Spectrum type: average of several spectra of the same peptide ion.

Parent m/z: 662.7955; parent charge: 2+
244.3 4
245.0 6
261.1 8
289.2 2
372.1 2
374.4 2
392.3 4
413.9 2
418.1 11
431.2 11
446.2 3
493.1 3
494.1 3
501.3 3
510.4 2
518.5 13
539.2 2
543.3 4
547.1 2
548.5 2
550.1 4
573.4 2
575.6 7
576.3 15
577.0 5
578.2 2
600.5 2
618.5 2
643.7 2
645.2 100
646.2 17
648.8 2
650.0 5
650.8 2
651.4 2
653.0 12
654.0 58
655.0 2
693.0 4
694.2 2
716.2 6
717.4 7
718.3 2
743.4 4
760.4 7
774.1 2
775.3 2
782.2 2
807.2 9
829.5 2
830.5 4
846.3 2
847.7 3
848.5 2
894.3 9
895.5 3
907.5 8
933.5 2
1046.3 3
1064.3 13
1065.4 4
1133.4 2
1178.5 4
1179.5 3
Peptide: (ac)-MDEFQNSGLNK, probability 99%
Molecular formula: C55H85N15O21S | Share of listed intensity explained: 38%
Fragment assignments: 261.1 [y2 or a2]; 418.1 [b3]; 431.2 [y4]; 501.3 [y5-17]; 576.3 [y10^2+]; 654.0 [p-18^2+]; 743.4 [y7-17]; 760.4 [y7]; 807.2 [b6]; 894.3 [b7]; 907.5 [y8]; 1064.3 [b9]; 1065.4 [b9 M+1]; 1178.5 [b10]; 1179.5 [b10 M+1]

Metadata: Source species: Plasmodium falciparum. For these spectra the fragmentation method was CID. Expect fragment mass errors of up to 0.5 m/z.